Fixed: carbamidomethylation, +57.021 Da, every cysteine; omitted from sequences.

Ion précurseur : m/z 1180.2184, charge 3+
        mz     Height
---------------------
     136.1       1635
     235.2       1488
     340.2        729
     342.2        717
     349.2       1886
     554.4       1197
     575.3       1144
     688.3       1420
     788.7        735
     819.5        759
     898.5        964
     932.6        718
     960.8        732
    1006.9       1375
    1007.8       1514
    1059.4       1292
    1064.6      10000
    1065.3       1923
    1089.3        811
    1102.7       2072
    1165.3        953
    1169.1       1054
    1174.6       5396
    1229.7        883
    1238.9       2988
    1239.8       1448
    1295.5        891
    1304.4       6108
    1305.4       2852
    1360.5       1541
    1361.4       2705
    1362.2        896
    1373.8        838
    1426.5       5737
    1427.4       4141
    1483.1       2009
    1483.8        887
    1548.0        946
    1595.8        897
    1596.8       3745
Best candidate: YANPEIMIMENGYGEELGASDSVAVGTADHNRK
Conf.: very likely
Other possibilities: none
PTMs: none | Molecular formula: C149H232N42O54S2 | Calculated mass: 3537.6140 Da | Mass error: +5.5 ppm | Intensity explained: 53% | Bond coverage: 9 of 32 | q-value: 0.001 | Measured neutral mass: 3537.633 Da | Residues whose order the peaks leave open: Y1-A2, P4-E5, E10-V25, G26-D29, H30-K33
Peak identities: 554.4 [y4] | 898.5 [y8] | 1238.9 [y24++] | 1304.4 [y25++ +M] | 1360.5 [y26++ +I] | 1426.5 [y27++ +M] | 1483.1 [y28++ +I] | 1595.8 [y30++ +PE] | 1064.6 [y30+++] | 235.2 [b2 +YA] | 349.2 [b3 +N] | 575.3 [b5 +PE] | 688.3 [b6 +I] | 819.5 [b7 +M] | 932.6 [b8 +I] | 1229.7 [y24-H2O++] | 1006.9 [y20++ or b18++] | 136.1 [Imm-Y]

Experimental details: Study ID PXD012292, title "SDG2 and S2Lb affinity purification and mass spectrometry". Species of origin: Arabidopsis thaliana. Experimental condition: material: seedlings; time: 10 days old. Proteins were digested with trypsin. Instrument | Orbitrap Fusion. Fragment m/z values are accurate only to about 0.5.